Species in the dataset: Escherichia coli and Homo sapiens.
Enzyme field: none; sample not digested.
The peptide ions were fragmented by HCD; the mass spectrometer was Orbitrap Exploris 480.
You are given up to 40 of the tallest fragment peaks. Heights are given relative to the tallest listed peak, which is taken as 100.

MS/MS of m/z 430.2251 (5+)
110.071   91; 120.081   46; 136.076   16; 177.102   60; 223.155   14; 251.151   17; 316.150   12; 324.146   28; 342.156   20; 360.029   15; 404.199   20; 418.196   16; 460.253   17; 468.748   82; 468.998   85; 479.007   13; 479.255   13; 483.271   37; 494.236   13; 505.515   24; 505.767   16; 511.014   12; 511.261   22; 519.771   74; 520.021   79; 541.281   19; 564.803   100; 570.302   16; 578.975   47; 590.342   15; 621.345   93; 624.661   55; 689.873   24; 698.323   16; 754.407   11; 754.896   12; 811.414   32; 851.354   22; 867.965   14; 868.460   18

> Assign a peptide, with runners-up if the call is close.
AGFHLNEHLYNMIIRRY [almost certain, 99%]

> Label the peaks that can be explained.
564.803  y8(2+)
621.345  y9(2+)
110.071  H immonium
624.661  y14(3+)
578.975  y13(3+)
120.081  F immonium
483.271  y7(2+)
811.414  y12(2+)
689.873  y10(2+)
342.156  GFH internal
541.281  y12(3+)
868.460  y13(2+) 13C
460.253  y10(3+)
251.151  HL internal
136.076  Y immonium
590.342  y4-NH3
223.155  HL-CO internal
867.965  y13(2+)
494.236  HLNE internal